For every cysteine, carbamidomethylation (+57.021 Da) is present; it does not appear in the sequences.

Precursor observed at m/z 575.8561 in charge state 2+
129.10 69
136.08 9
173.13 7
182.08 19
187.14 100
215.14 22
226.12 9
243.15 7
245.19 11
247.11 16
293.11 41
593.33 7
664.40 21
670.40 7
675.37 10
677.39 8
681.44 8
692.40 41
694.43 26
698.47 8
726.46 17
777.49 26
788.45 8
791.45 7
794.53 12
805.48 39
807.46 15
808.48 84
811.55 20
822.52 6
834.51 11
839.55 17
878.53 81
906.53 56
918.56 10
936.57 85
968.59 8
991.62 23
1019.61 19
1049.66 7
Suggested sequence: TLKNGRHVIL 99%
Modified residues: none
Chemical formula: C51H91N17O13
Theoretical neutral mass: 1149.6982 Da
Mass error: -0.5 ppm
Bonds covered: 8 of 9
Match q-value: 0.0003
Order taken from the database: G5-R6
Fragment annotation:
ion	m/z
y2	245.19
y6	694.43
y7	808.48
y8	936.57
y9	1049.66
b2	215.14
b6	670.40
b7	807.46
b8	906.53
b9	1019.61
y7-NH3	791.45
a2	187.14
a8	878.53
a9	991.62
internal-KN	243.15

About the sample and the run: Source organism: Caenorhabditis elegans. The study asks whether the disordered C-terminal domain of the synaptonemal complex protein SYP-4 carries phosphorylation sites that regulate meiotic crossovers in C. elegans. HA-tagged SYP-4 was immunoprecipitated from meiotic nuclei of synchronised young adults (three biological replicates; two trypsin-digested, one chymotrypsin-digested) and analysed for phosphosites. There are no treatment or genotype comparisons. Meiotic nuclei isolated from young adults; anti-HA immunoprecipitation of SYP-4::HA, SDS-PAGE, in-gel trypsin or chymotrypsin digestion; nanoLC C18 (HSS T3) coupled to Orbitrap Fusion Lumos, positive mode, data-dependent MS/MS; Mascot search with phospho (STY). Sample conditions: strain: syp-4::ha(ie29); gfp::cosa-1(meIs8); genotype: HA-tagged SYP-4, GFP-tagged COSA-1; material: meiotic nuclei from germline; time: young adult (48 hours after L1); medium: peptone-enriched nematode growth medium with E. coli OP50; treatment: bait: anti-HA antibody (SYP-4::HA); extract: anti-HA immunoprecipitation, in-gel digestion. Digest: chymotrypsin.